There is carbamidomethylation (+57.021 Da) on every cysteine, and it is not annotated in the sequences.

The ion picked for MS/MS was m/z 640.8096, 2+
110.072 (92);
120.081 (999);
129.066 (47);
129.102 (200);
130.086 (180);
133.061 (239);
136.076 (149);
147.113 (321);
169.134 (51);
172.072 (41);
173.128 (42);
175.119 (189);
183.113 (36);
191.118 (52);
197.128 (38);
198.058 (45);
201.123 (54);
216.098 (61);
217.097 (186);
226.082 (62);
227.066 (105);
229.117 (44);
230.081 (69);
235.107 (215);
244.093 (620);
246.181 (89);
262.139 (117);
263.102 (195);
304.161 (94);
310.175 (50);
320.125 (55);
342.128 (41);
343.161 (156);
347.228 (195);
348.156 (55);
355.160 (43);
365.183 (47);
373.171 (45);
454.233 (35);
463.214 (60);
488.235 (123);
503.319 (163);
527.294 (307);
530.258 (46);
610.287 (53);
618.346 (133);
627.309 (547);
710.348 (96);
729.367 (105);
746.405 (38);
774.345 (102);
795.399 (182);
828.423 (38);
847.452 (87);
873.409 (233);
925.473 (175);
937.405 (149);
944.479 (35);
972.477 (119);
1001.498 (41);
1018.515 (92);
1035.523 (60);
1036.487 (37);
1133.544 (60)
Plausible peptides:
1) FN(+0.98)GNTQDGVTVK (prob. 99%)
Mods: deamidation on N2
Monoisotopic mass: 1279.6044 Da
Share of listed intensity explained: 37%
Bonds covered: 10 of 11
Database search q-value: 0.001
Neutral mass: 1279.605 Da
Order not shown by the fragments: G8-V9
Matched peaks: Imm-F (120.081), y1-H2O (129.102), y1-NH3 (130.086), y1 (147.113), a2 (235.107), y2 (246.181), b2 (263.102), b3 (320.125), y3 (347.228), int(DGVT) (373.171), y5 (503.319), y6 (618.346), y7 (746.405), y8 (847.452), y10-NH3 (1001.498), y10 (1018.515), y11 (1133.544)

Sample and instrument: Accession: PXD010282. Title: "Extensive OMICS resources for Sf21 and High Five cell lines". The study covers Spodoptera frugiperda and Trichoplusia ni. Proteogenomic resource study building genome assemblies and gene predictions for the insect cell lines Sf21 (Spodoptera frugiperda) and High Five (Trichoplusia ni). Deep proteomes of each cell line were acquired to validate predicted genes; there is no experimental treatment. The digest was prepared with trypsin. These are deconvoluted peaks, so an ion of higher charge, the precursor included, can appear at its 1+ m/z.